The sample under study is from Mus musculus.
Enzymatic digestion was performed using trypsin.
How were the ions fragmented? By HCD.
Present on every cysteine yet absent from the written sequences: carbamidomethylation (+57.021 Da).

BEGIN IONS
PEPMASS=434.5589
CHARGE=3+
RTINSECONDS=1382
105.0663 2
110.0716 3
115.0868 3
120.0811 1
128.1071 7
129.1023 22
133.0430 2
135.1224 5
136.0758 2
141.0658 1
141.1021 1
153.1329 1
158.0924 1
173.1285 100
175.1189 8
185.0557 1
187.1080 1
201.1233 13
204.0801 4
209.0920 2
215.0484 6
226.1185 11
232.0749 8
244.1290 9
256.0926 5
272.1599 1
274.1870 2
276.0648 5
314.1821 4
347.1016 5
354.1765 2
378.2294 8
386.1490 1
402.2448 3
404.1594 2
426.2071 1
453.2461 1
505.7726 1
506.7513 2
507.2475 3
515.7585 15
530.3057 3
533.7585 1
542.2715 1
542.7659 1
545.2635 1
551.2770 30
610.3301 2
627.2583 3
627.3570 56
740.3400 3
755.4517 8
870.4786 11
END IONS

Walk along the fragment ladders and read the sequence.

For the precursor at m/z 434.5589 in charge state 3+, the neutral mass is 1300.655 Da.

The y series goes from the C-terminus, and its starting value is water plus a proton (19.018):
y1 175.1189: +156.1011 = R
y2 274.1870: +99.0681 = V
y3 402.2448: +128.0578 = Q
y4 530.3057: +128.0609 = Q
y5 627.3570: +97.0513 = P
y6 755.4517: +128.0947 = K
y7 870.4786: +115.0269 = D
The last y ion falls 431.18 short of MH+, which corresponds to an unresolved gap

b series, N-terminal end first, starting from the mass of a proton (1.007):
b2 201.1233: +200.1160 = tentatively L/I + S, or T + V, order unknown
b3 272.1599: +71.0366 = A

b 272.1599 plus y 870.4786 differs from the neutral mass plus two protons by 160.03 = C(+57.02)

That gives [200.1160]ACDKPQQVR; these steps do not settle the rest.

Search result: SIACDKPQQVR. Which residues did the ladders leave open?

200.1160 = SI (calculated 200.116)
The peptide's calculated mass is 1300.656 Da.

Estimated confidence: 99%
Ion assignments:
175.1189: y1
274.1870: y2
402.2448: y3
530.3057: y4
627.3570: y5
314.1821: y5^2+
755.4517: y6
378.2294: y6^2+
870.4786: y7
515.7585: y8^2+
551.2770: y9^2+
201.1233: b2
272.1599: b3
158.0924: y1-NH3
610.3301: y5-NH3
506.7513: y8-H2O^2+
507.2475: y8-NH3^2+
542.2715: y9-H2O^2+
542.7659: y9-NH3^2+
173.1285: a2
204.0801: internal AC-CO
226.1185: internal PQ
232.0749: internal AC
244.1290: internal DK
276.0648: internal CD
347.1016: internal ACD
354.1765: internal PQQ
404.1594: internal CDK
453.2461: internal PQQV
133.0430: Imm-C(cam)